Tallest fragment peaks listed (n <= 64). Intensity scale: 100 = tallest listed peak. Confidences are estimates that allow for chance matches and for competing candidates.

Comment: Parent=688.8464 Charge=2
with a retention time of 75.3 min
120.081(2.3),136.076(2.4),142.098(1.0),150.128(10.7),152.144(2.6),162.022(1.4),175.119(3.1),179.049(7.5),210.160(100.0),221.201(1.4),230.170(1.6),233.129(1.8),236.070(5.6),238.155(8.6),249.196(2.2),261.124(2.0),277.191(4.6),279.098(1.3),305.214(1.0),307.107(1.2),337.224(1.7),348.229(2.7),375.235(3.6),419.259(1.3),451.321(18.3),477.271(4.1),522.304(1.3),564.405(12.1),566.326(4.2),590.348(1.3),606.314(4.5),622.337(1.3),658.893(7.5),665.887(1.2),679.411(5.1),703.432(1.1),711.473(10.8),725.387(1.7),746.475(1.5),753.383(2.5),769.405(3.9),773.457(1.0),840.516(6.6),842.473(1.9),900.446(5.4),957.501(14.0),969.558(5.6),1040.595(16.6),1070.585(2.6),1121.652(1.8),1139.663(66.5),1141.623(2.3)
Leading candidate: [TMTpro]-NFLYDIAGC[Carbamidomethyl]
Certainty: high
Close rivals: none in contention
Modified residues: a TMTpro tag on the N-terminus and carbamidomethylation on C9
Monoisotopic mass: 1375.6767 Da
Explained intensity: 14%
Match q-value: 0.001
From protein: GMP synthase [glutamine-hydrolyzing] (Gmps, Q3THK7)
Protein's organism: Mus musculus
Identified fragments: imm F = 120.081; imm Y = 136.076; y1 = 179.049; y2 = 236.070; intact tag = 305.214; y3 = 307.107; b1 = 419.259; b2 = 566.326; b3 = 679.411; b4 = 842.473; b5 = 957.501; b6 = 1070.585; b7 = 1141.623

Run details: Taxon: Mus musculus. The digesting enzyme was trypsin. The experiment used HCD for fragmentation.